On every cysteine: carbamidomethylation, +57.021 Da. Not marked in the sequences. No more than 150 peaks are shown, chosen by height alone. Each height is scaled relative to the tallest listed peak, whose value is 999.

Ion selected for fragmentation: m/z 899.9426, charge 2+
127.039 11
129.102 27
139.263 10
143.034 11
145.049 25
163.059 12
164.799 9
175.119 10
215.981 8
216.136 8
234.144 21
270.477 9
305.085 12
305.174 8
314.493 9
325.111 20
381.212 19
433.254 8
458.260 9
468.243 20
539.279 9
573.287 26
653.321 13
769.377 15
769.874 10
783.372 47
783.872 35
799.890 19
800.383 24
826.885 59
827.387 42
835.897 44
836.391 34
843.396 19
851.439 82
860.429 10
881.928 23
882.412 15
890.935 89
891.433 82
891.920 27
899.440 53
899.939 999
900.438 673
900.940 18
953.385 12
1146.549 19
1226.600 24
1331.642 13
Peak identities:
234.144 → y2+
381.212 → y3+
468.243 → y4+
539.279 → y5+
653.321 → y6+
1226.600 → y10+
799.890 → y13++
843.396 → y14++
458.260 → b4+
573.287 → b5+
1146.549 → b9+
1331.642 → b11+
783.372 → b13++
826.885 → b14++
129.102 → y1-H2O+
216.136 → y2-H2O+
890.935 → precursor-H2O++
899.939 → precursor++
783.872 → b13++ M+1
800.383 → y13++ M+1
827.387 → b14++ M+1
891.433 → precursor-H2O++ M+1
891.920 → precursor-H2O++ M+2
900.438 → precursor++ M+1
900.940 → precursor++ M+2
Sequences that fit:
1. ISKEDCRKENASFSK - 99%
Formula: C74H123N23O27S; Intensity explained: 84%; Source protein: BCLAF1 and THRAP3 family member 3 (Bclaf3, A2AG58); Organism: Mus musculus; Observed mass: 1797.871 Da

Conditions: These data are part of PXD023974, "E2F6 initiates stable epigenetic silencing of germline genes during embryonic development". The sample was obtained from Mus musculus. These spectra were measured on Q Exactive Plus.